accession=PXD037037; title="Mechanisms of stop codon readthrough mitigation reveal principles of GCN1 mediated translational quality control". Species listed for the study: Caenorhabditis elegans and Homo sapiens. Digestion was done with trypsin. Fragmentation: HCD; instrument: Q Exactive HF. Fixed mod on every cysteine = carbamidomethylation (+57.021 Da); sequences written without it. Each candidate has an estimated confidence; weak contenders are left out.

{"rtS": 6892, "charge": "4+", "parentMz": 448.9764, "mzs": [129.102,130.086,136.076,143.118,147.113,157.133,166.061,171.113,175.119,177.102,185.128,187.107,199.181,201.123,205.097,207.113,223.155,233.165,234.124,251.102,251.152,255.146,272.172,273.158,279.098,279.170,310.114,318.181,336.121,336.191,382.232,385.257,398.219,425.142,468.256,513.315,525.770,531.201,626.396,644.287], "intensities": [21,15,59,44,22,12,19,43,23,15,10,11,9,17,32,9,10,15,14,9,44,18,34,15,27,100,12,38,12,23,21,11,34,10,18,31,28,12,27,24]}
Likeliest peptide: IHFMDVDGDHLQIPR [99%]
Mass error: +2.1 ppm; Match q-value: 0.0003; Neutral mass: 1791.876 Da
Fragment assignments: 175.119 is y1, 272.172 is y2, 385.257 is y3, 513.315 is y4, 626.396 is y5, 382.232 is y6²⁺, 468.256 is y8²⁺, 525.770 is y9²⁺, 251.152 is b2, 398.219 is b3, 644.287 is b5, 255.146 is y2-NH3, 223.155 is a2, 310.114 is internal-GDH, 425.142 is internal-DGDH, 531.201 is internal-HFMD